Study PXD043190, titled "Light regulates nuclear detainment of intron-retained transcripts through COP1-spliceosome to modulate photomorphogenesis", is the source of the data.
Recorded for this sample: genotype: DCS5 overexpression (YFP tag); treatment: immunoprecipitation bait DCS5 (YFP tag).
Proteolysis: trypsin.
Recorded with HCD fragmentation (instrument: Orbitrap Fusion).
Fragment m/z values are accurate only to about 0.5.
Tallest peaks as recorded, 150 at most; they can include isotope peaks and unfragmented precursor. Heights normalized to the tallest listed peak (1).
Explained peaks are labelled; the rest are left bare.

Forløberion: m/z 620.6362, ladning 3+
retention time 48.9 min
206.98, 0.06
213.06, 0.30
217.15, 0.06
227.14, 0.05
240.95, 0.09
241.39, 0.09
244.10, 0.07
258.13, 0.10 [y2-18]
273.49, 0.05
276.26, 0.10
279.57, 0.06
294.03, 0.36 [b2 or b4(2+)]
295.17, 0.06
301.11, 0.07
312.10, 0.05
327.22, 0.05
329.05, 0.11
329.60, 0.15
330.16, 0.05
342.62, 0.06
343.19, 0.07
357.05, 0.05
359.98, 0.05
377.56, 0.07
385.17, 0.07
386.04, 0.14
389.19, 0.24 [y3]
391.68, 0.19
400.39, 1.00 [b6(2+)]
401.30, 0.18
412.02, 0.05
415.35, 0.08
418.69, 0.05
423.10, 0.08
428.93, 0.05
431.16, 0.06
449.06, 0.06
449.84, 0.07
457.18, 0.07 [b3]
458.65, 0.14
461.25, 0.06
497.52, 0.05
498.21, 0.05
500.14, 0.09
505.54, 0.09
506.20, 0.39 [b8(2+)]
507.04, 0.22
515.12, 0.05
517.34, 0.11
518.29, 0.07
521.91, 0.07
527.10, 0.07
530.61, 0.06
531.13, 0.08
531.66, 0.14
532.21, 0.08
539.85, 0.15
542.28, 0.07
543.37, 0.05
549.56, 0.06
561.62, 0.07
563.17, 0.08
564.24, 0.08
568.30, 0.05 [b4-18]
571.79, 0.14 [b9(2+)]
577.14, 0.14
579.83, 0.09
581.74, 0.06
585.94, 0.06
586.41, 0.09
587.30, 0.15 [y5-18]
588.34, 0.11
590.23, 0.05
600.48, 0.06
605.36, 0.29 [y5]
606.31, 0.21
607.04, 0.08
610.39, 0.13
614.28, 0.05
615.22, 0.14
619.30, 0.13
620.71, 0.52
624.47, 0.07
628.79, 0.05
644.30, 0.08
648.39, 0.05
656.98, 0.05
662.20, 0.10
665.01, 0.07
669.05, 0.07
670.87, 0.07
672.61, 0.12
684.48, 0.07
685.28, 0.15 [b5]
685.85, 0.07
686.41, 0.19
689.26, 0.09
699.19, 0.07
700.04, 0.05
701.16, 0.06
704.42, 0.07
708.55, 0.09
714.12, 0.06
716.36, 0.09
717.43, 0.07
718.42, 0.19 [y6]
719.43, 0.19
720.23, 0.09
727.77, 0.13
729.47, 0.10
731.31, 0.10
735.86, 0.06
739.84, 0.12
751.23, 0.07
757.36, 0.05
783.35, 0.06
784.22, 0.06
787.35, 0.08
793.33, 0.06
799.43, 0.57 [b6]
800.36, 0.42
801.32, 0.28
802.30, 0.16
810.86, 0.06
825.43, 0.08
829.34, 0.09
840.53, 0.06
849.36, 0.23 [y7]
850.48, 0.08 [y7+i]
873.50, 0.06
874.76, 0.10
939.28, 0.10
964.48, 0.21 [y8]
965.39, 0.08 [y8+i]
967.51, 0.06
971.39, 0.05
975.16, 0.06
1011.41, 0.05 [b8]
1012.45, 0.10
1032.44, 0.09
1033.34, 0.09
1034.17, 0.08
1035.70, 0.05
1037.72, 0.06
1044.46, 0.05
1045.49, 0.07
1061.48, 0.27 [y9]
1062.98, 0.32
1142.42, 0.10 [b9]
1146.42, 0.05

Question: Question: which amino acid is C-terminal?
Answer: K, that is, lysine.

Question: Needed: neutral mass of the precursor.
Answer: Result 1858.887 Da; calc: (m/z − 1.00728) × 3.

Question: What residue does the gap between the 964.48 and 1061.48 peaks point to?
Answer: Taking the difference yields 97.00, in agreement with proline (P), residue mass 97.05.

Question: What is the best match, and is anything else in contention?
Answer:
- HRYEVNPDMISEIEK (almost certain)

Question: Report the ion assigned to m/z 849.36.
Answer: The m/z 849.36 peak is y7, meaning the last 7 residues (MISEIEK), charge 1+.

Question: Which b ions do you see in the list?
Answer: b3, b5, b6, b8 and b9.

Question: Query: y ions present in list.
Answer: y3, y5, y6, y7, y8 and y9.